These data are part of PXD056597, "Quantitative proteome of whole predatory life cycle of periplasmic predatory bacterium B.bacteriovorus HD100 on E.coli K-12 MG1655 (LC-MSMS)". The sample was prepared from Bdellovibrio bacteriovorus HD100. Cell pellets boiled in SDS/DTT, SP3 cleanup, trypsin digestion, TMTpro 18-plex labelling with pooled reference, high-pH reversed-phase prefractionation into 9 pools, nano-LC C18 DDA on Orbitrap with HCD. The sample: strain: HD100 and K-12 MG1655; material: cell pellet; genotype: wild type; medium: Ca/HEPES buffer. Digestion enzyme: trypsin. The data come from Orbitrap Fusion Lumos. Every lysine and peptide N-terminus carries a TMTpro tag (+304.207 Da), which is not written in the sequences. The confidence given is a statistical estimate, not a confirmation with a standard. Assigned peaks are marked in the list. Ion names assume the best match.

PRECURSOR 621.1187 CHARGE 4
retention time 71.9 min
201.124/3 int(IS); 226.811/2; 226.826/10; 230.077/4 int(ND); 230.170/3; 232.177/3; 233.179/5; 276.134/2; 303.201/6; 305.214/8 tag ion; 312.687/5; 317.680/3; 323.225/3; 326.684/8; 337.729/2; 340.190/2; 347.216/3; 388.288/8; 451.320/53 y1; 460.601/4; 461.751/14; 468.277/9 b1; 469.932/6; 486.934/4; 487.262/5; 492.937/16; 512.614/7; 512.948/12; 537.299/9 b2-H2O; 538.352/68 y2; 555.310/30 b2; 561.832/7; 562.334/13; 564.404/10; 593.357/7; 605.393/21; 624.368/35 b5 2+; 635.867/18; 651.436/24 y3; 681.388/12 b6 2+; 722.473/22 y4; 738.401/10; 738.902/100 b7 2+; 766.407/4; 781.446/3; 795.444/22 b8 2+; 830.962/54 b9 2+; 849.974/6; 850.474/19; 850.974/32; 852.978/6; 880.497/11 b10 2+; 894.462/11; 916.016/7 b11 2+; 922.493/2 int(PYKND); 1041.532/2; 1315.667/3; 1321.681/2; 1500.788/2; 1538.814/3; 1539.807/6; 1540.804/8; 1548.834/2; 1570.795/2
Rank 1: YSPYKNDIAVAISK
Chance of being right: 0.99
Modified residues: only the fixed ones; Backbone bonds with an ion: 11 of 13; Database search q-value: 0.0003; Protein: Oxidoreductase (Bd2890, Q6MJ93); Residues: 334-347; Measured neutral mass: 2480.446 Da; Order taken from the database: P3-K5